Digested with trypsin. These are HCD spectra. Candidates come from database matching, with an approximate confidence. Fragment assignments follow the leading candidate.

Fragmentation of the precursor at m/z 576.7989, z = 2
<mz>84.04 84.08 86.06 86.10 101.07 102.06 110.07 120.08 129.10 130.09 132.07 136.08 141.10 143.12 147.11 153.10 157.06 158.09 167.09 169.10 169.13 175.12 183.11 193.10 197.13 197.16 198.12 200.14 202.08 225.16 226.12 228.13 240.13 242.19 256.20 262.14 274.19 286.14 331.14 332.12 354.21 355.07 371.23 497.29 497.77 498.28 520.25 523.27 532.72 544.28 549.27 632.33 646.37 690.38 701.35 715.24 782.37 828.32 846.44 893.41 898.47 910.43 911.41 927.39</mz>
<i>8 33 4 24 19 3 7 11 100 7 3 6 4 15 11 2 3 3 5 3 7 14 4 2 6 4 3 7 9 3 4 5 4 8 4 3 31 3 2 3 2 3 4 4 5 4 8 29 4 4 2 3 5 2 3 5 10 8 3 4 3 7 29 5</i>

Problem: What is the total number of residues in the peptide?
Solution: Residues: 9.

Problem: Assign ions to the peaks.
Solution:
y1 175.12
y2 274.19
y6 782.37
y7 911.41
y8^2 520.25
b2 242.19
b3 371.23
y1-NH3 158.09
b2-NH3 225.16
immonium E-H2O 84.04
immonium K-NH3 84.08
immonium L/I 86.10
immonium E 102.06
immonium Y 136.08

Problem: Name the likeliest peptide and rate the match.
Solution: LKETEYDVR (0.99)

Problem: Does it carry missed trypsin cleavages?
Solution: 1, on the C-terminal side of K2.

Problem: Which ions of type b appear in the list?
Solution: b2 and b3.

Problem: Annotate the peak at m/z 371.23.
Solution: m/z 371.23 = b3; the first 3 residues (LKE), charge 1+.